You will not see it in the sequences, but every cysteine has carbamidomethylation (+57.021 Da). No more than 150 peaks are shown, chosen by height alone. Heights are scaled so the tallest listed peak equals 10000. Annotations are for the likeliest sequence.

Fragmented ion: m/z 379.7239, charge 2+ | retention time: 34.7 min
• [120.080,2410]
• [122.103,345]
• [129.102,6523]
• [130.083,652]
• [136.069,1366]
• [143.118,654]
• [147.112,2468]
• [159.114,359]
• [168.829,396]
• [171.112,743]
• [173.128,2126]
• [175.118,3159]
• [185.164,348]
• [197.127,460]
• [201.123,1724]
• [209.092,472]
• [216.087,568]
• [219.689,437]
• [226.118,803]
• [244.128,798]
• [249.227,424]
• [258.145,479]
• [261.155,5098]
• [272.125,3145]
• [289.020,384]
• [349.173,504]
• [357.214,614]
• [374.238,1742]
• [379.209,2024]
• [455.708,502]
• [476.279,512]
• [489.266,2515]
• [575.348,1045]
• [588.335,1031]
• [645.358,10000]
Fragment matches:
- y1, 147.112
- y2, 261.155
- y3, 374.238
- y4, 489.266
- y5, 588.335
- y6, 645.358
- b2, 171.112
- y1-H2O, 129.102
- y2-NH3, 244.128
- y3-NH3, 357.214
- a2, 143.118
- internal GVD, 272.125
Call: IGVDINK [very high]
Elemental formula: C33H59N9O11 | Bonds covered: 6 of 6 | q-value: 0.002 | Source protein: Alcohol dehydrogenase class-3 (ADH5, P11766) | Observed mass: 757.433 Da | Peptide ends: one end was not made by the enzyme | Residues whose order the peaks leave open: none

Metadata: Species: Homo sapiens. Conditions of this sample: material: cancer cell line. Cleavage enzyme: trypsin. The mass spectrometer used for acquisition was Q Exactive Plus.